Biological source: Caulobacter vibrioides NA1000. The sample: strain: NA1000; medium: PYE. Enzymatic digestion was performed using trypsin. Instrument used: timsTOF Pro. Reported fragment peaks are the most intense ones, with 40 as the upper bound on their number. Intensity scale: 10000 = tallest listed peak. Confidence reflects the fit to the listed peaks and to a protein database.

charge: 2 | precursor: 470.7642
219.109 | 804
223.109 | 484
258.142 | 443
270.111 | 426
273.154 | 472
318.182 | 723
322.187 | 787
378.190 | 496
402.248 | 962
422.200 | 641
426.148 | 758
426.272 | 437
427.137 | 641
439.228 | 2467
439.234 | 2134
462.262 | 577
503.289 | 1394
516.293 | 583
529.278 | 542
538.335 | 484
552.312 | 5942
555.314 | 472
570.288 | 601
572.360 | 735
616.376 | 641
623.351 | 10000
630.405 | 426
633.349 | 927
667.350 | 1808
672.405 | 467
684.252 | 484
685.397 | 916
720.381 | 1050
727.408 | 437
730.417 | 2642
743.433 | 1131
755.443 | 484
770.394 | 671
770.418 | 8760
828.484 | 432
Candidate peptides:
- GIFAITYR - 0.99
Modified residues: none | Theoretical neutral mass: 939.5178 Da | Matched intensity: 52% | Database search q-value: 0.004 | Precursor neutral mass: 939.514 Da | Peptide ends: one end was not made by the enzyme | Stretches of unproven order: G1-I2, T6-R8
Interpreted peaks:
219.109 | 804 n/a
223.109 | 484 n/a
258.142 | 443 n/a
270.111 | 426 n/a
273.154 | 472 n/a
318.182 | 723 b3
322.187 | 787 n/a
378.190 | 496 n/a
402.248 | 962 n/a
422.200 | 641 y3-NH3
426.148 | 758 n/a
426.272 | 437 n/a
427.137 | 641 n/a
439.228 | 2467 y3
439.234 | 2134 n/a
462.262 | 577 n/a
503.289 | 1394 n/a
516.293 | 583 n/a
529.278 | 542 n/a
538.335 | 484 n/a
552.312 | 5942 y4
555.314 | 472 n/a
570.288 | 601 n/a
572.360 | 735 n/a
616.376 | 641 n/a
623.351 | 10000 y5
630.405 | 426 n/a
633.349 | 927 n/a
667.350 | 1808 n/a
672.405 | 467 n/a
684.252 | 484 n/a
685.397 | 916 n/a
720.381 | 1050 n/a
727.408 | 437 n/a
730.417 | 2642 n/a
743.433 | 1131 n/a
755.443 | 484 n/a
770.394 | 671 n/a
770.418 | 8760 y6
828.484 | 432 n/a